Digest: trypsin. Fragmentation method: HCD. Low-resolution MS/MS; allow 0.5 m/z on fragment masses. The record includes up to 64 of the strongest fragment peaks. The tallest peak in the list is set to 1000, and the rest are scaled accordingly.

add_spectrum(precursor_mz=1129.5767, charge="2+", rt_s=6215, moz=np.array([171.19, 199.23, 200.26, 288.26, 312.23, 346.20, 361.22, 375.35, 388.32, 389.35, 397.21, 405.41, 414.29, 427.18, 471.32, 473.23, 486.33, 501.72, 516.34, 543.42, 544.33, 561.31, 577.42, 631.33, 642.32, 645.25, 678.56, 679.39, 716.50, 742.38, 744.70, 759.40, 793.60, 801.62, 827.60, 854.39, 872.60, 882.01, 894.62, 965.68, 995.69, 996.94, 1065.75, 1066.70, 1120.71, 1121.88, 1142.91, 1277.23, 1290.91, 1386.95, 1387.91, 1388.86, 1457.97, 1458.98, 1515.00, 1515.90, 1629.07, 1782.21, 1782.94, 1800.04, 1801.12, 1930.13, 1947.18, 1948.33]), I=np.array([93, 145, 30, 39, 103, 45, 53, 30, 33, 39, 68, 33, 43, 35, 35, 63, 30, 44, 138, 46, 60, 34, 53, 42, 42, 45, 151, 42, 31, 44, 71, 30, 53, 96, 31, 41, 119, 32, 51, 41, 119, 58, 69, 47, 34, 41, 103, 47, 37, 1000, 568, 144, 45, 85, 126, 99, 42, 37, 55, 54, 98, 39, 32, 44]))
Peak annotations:
| m/z | ion |
|---|---|
| 1386.95 | y12 |
| 1387.91 | y12 M+1 |
| 678.56 | y6 |
| 199.23 | b2 |
| 516.34 | b5 |
| 1515.00 | y14 |
| 872.60 | b10 |
| 995.69 | y9 |
| 312.23 | b3 |
| 1142.91 | y10 |
| 1515.90 | y14 M+1 |
| 801.62 | b9 |
| 171.19 | a2 |
| 744.70 | b8 |
| 1800.04 | y18 |
| 577.42 | y5 |
| 793.60 | y7 |
| 894.62 | y8 |
| 1457.97 | y13 |
| 1948.33 | y19 M+1 |
| 1629.07 | y15 |
| 679.39 | y6 M+1 |
| 1930.13 | y19-17 |
| 288.26 | y2 |
| 389.35 | y3 |
| 1782.21 | y18-18 |
| 1120.71 | parent-18^2 |
| 1947.18 | y19 |
| 716.50 | a8 |
Assignment: VVIFGGGNGAPFFTTDTTSTLR
How sure: 0.99
Elemental formula: C102H156N26O32
Explained intensity: 68%
Backbone bonds with an ion: 16 of 21
Source protein: Uridylate kinase (pyrH, Q9RU81)
Position in protein: 132-153
Taxon: Deinococcus radiodurans
Measured neutral mass: 2257.139 Da